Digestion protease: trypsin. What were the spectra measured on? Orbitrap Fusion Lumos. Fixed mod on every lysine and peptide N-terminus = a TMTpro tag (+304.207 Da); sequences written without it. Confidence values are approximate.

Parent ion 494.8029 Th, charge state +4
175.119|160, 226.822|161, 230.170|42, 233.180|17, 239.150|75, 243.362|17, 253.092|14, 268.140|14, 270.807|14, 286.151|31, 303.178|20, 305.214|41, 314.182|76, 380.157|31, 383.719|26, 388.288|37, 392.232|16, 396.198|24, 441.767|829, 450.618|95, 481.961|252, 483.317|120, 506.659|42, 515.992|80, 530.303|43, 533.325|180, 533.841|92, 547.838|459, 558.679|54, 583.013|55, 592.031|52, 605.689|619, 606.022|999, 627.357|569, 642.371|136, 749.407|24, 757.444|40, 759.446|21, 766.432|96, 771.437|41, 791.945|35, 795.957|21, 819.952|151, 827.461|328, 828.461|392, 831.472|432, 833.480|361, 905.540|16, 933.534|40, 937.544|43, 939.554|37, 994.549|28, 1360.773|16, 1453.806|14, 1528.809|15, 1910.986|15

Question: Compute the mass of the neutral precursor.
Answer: 1975.182 Da, obtained as 4 × (m/z − 1.00728).

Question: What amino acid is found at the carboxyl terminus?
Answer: Arginine (R)

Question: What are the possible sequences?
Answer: IDKEVRPVQQR (prob. 0.99)

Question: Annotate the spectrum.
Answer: 441.767 y7++, 627.357 y5+, 547.838 b4++, 481.961 y9+++, 533.325 b2+, 175.119 y1+, 483.317 b3++, 766.432 y6-NH3+, 450.618 b6+++, 515.992 b8+++, 314.182 y5++, 558.679 b9+++, 530.303 y4+, 305.214 cleaved tag, 771.437 y10-NH3++, 286.151 y2-NH3+, 994.549 y8-NH3+, 383.719 y6-NH3++, 303.178 y2+, 392.232 y6++

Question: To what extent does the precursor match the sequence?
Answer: From the calculated m/z, 494.8029, an error of +0.1 ppm follows.

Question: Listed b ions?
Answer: b2, b3, b4, b6, b8 and b9.

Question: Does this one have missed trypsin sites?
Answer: 1 missed: after K3.